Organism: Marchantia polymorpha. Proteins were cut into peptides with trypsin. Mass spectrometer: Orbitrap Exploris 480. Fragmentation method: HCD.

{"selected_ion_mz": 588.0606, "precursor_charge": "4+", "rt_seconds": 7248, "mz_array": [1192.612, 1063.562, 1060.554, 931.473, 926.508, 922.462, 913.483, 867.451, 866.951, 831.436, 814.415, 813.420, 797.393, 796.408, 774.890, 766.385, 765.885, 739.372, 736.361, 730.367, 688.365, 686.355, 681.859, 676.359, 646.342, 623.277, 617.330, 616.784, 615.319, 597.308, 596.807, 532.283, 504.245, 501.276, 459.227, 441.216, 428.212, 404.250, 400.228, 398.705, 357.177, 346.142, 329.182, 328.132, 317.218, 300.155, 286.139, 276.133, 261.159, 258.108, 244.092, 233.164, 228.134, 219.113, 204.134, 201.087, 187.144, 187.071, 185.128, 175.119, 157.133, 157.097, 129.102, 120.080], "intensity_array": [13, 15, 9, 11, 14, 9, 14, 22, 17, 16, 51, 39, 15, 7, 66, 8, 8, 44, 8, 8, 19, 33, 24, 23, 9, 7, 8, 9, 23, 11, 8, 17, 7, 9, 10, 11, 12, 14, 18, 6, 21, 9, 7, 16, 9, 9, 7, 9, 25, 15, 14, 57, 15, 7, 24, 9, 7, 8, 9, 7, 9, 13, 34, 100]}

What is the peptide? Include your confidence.
LFAGVEAIADAVEHLHSGQSLGK - very strong, 99%

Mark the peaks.
120.080 = immonium F | 129.102 = y1-H2O+ | 157.097 = internal-GV | 157.133 = internal-AI-CO | 185.128 = internal-AI | 187.071 = internal-AD | 201.087 = internal-EA | 204.134 = y2+ | 219.113 = internal-FA | 228.134 = internal-AGV | 233.164 = a2+ | 258.108 = internal-ADA | 261.159 = b2+ | 276.133 = internal-FAG | 286.139 = internal-GVE | 300.155 = internal-VEA | 317.218 = y3+ | 329.182 = internal-QSL | 357.177 = internal-AGVE | 398.705 = y8-NH3++ | 404.250 = y4+ | 532.283 = y10++ | 596.807 = y11++ | 597.308 = y11++ 13C | 617.330 = b6+ | 646.342 = y12++ | 676.359 = y7+ | 681.859 = y13++ | 688.365 = b7+ | 730.367 = y14-H2O++ | 739.372 = y14++ | 765.885 = y15-H2O++ | 766.385 = y15-NH3++ | 774.890 = y15++ | 813.420 = y8+ | 831.436 = y16++ | 866.951 = y17++ | 867.451 = y17++ 13C | 922.462 = y18-H2O++ | 926.508 = y9+ | 931.473 = y18++ | 1063.562 = y10+ | 1192.612 = y11+

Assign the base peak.
The m/z 120.080 peak is immonium F, meaning the immonium ion of phenylalanine.

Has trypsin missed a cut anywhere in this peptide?
No, none.

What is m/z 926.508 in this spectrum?
m/z 926.508, ion y9+, the last 9 residues (LHSGQSLGK), charge 1+.